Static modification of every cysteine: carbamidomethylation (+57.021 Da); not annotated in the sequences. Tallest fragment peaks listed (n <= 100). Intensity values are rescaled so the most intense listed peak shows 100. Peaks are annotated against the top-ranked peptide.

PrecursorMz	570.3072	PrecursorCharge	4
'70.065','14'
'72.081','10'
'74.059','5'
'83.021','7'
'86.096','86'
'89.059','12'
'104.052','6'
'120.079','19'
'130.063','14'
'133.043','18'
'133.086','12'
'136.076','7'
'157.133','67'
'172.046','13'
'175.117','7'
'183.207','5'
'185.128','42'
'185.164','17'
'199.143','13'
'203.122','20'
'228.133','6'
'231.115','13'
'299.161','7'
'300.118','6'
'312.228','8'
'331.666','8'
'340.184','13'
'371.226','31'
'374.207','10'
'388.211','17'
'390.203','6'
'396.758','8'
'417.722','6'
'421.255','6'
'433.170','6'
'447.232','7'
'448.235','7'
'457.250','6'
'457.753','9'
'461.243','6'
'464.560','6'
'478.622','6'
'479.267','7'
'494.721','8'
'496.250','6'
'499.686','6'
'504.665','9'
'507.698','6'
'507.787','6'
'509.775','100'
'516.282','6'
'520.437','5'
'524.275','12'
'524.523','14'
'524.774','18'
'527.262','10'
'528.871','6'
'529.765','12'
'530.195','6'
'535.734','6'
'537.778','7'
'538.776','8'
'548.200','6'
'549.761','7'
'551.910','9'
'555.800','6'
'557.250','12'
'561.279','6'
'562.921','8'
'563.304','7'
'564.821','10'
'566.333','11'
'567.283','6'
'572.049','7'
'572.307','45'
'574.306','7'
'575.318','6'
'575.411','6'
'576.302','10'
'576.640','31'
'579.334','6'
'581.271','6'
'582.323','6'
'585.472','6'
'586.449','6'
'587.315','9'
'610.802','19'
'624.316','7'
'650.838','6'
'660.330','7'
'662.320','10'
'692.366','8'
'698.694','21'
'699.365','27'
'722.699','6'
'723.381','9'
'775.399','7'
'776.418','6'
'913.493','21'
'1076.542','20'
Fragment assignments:
mz,ion
175.117,y_1 +R
390.203,y_3 +TN
527.262,y_4 +H
624.316,y_5 +P
461.243,y_8(2+) +PLS
509.775,y_9(2+) +P
340.184,y_9(3+)
567.283,y_10(2+) +D
610.802,y_11(2+) +S
660.330,y_12(2+) +V
698.694,y_19(3+)
185.128,b_2 +IA
157.133,a_2
300.118,int(SDP)
421.255,int(HAVL)
662.320,int(PEQHAV)
70.065,imm P
72.081,imm V
74.059,imm T
86.096,imm L/I
Match: IAPEQHAVLVSDPPLSPHTNR
Probability: 0.99
Calculated mass: 2277.1866 Da | Mass error: +5.7 ppm | Intensity explained: 36% | Bond coverage: 10 of 20 | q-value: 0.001 | Observed mass: 2277.200 Da | Stretches of unproven order: I1-A2, P3-L9, P14-S16, T19-N20

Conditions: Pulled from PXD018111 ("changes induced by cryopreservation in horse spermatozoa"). This sample is of Equus caballus origin. Sample details: material: spermatozoa; method: UHPLC-Q-TOF MS/MS, positive mode. Digest: trypsin. Ions fragmented via CID.